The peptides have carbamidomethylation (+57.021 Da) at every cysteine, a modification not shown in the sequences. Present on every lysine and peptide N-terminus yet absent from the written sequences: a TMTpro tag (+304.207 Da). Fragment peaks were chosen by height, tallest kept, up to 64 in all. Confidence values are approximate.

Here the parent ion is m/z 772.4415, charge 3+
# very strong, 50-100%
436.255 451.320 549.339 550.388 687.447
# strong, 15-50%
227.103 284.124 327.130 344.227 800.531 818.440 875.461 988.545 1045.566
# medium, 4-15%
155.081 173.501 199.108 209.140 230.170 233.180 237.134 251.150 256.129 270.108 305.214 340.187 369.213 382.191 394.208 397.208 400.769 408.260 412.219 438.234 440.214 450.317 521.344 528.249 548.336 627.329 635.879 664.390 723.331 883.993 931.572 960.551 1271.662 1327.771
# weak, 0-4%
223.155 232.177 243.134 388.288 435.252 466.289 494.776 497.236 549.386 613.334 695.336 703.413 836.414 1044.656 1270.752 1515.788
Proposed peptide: MIPGDGIGPELMLHVK
Est. probability: 99%
Elemental formula: C92[13C]14H177N21[15N]4O27S2
Calculated monoisotopic mass: 2314.3038 Da
Intensity explained: 87%
Bonds covered: 13 of 15
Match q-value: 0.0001
Protein's organism: Rattus norvegicus
Stretches of unproven order: P3-G4, P9-E10
Fragment assignments:
ion	m/z
internal-PG	155.081
internal-PE-CO	199.108
internal-HV-CO	209.140
internal-LH-CO	223.155
internal-PE	227.103
internal-HV	237.134
internal-EL	243.134
internal-LH	251.150
internal-PGD	270.108
internal-GPE	284.124
cleaved tag	305.214
internal-PGDG	327.130
internal-PEL	340.187
y_3++	344.227
internal-MLH	382.191
internal-IGPE	397.208
y_4++	400.769
a_1	408.260
b_1	436.255
internal-PGDGI	440.214
y_1	451.320
y_5++	466.289
internal-PGDGIG	497.236
a_2	521.344
b_2	549.339
y_2	550.388
y_8++	635.879
y_9++	664.390
y_3	687.447
b_4	703.413
y_4	800.531
b_5	818.440
b_6	875.461
y_14++	883.993
y_5	931.572
a_7	960.551
b_7	988.545
y_6	1044.656
b_8	1045.566
y_8	1270.752
b_10	1271.662
y_9	1327.771
b_12	1515.788

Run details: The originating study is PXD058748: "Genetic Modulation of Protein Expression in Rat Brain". This sample is of Rattus norvegicus origin. Whole brain lysed in urea, Lys-C and trypsin digestion, 11-plex or 16-plex TMT labelling, offline basic reversed-phase fractionation, acidic LC-MS/MS on Orbitrap Fusion. Sample conditions: material: whole brain. Enzyme used for proteolysis: trypsin. The mass spectrometer used was Orbitrap Fusion, with HCD as the fragmentation method.